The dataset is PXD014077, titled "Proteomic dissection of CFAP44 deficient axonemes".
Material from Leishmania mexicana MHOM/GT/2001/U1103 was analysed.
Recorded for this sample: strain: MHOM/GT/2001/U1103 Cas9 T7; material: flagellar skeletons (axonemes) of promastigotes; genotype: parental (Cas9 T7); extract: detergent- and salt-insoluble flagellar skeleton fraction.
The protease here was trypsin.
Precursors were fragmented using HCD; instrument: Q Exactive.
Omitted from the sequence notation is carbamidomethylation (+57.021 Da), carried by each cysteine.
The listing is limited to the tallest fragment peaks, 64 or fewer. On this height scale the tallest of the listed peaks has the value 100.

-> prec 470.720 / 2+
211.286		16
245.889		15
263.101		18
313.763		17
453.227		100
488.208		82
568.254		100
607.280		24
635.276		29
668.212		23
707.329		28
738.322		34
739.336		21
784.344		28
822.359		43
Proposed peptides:
1. MLQDFMR | likely
Precursor neutral mass: 939.425 Da
Peak labels: 263.101 is int(DF), 453.227 is y3, 488.208 is b4, 568.254 is y4, 635.276 is b5